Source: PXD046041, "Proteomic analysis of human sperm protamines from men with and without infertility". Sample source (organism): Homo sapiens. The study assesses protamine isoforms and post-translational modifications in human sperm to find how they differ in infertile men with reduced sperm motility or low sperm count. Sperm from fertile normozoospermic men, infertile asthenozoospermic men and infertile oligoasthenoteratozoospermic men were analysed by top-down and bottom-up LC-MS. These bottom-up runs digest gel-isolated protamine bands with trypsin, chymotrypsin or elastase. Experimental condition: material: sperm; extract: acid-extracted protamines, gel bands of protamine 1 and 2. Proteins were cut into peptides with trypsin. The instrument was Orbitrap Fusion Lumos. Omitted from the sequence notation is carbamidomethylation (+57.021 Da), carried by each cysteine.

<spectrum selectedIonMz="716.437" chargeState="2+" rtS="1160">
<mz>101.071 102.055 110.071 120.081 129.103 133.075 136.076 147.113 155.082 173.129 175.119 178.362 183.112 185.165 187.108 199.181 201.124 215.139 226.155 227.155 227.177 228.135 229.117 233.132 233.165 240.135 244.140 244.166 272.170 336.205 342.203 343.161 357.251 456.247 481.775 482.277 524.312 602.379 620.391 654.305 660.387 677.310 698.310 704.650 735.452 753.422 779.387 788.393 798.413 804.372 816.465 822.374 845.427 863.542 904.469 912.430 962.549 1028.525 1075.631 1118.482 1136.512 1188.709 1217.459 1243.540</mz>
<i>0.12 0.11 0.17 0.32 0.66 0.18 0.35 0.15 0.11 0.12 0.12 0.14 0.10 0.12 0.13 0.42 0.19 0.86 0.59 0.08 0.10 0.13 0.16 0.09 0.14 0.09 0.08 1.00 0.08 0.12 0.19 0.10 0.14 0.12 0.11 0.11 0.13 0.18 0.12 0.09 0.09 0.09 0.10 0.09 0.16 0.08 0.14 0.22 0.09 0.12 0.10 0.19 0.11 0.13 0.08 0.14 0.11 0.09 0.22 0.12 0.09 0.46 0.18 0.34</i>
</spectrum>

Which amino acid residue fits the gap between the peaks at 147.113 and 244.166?
Peak-to-peak difference 97.053; matches proline (P), residue mass 97.053.

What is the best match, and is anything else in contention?
LDLNLKHQILPK (prob. 99%)

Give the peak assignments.
Imm-Q	101.071
Imm-H	110.071
y1-H2O	129.103
y1	147.113
a2	201.124
y2-H2O	226.155
b2	229.117
y2	244.166
b3	342.203
int. DLN	343.161
y3	357.251
b4	456.247
b8²⁺	481.775
b8²⁺+i	482.277
y10²⁺	602.379
y6	735.452
b7-H2O	816.465
y7	863.542
b8	962.549
b9	1075.631
b10	1188.709

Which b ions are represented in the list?
b2, b3, b4, b8, b9 and b10.

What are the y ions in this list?
y1, y2, y3, y6, y7 and y10.

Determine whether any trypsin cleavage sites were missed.
Yes; the enzyme missed 1, after K6.

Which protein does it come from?
Cytochrome b-c1 complex subunit 7 (UQCRB, P14927), residues 67 to 78.